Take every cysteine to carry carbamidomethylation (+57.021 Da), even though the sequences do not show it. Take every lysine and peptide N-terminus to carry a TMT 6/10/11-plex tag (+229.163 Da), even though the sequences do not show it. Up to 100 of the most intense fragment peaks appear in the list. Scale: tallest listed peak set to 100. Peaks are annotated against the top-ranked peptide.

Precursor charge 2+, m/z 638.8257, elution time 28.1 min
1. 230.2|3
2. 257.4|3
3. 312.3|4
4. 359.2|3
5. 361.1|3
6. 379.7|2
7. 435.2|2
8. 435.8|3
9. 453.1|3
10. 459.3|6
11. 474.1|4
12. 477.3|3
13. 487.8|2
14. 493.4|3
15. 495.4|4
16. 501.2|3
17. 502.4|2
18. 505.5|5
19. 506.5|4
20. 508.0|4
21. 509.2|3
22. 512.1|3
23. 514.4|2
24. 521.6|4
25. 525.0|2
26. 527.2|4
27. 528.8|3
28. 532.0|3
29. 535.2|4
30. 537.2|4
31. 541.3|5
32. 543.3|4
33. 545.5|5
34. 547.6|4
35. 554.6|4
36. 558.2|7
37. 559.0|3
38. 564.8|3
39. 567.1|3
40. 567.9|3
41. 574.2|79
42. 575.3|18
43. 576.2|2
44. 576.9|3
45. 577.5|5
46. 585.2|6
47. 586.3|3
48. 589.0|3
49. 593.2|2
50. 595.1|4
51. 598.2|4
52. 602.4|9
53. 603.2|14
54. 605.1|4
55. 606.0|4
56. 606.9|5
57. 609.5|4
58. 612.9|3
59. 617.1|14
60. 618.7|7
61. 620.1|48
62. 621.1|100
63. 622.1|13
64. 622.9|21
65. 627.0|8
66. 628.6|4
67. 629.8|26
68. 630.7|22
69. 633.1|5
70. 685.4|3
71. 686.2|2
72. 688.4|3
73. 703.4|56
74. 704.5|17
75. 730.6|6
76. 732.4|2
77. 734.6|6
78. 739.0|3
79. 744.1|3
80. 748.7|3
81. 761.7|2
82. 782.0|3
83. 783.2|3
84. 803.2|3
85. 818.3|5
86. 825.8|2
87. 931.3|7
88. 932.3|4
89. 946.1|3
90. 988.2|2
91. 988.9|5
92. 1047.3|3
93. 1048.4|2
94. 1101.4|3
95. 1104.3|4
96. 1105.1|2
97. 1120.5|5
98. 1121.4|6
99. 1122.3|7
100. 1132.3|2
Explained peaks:
mz,ion
459.3,b2
574.2,b3
575.3,b3+i
603.2,a4
629.8,precursor-H2O(2+)
685.4,y7-H2O
703.4,y7
704.5,y7+i
732.4,b5
Proposed sequence: TQDGTAQGNR
Conf.: 99%
Formula: C47[13C]4H86N17[15N]O20; Calculated mass: 1275.6370 Da; Bond coverage: 3 of 9; Protein: Integrin beta-4 (ITGB4, P16144); Organism: Homo sapiens; Stretches of unproven order: T1-Q2, G4-T5, A6-R10

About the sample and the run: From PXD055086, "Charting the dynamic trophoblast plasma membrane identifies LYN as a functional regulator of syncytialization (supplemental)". Taxon: Homo sapiens. The study maps how the plasma membrane proteome of placental cytotrophoblasts changes as they fuse into syncytiotrophoblast. It uses peroxidase-catalyzed proximity biotinylation, streptavidin enrichment and quantitative proteomics across differentiation. This supplemental deposit holds a single run. Protein cleavage by trypsin. The instrument in this experiment was Orbitrap Fusion Lumos; ions were fragmented by CID. Low-resolution MS/MS; allow 0.5 m/z on fragment masses.